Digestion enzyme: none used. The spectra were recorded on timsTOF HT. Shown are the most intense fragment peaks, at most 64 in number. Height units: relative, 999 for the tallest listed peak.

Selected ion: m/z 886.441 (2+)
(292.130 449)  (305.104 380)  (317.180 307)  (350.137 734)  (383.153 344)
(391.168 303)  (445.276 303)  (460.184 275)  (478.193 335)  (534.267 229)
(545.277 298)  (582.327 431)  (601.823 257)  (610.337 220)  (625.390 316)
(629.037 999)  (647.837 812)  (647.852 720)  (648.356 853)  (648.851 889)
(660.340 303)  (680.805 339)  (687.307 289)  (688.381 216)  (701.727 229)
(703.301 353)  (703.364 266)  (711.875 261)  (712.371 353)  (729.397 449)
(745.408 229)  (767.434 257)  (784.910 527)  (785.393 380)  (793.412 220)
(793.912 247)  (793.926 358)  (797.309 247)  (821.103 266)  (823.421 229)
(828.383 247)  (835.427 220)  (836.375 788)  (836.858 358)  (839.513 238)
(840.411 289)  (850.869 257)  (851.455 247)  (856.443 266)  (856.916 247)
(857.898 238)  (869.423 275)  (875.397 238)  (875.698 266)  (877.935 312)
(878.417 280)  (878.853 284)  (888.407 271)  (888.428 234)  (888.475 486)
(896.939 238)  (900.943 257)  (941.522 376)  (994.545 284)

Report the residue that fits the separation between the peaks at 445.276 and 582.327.
The spacing comes out at 137.051. That corresponds to histidine (H), residue mass 137.059.

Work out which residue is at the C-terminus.
Glycine, written G.

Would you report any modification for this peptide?
No, none.

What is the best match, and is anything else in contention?
GEYQPQQPVYHKIQG - 99%

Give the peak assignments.
y3 at 317.180, b3 at 350.137, y4 at 445.276, b4-H2O at 460.184, b4 at 478.193, y5 at 582.327, y11++ at 647.852, y11++ isotope at 648.356, b6 at 703.301, y12-NH3++ at 703.364, y12++ at 711.875, y12++ isotope at 712.371, y6 at 745.408, b13++ at 784.910, y13++ at 793.412, y13++ isotope at 793.912, b14-NH3++ at 840.411, parent-NH3++ at 877.935, y8 at 941.522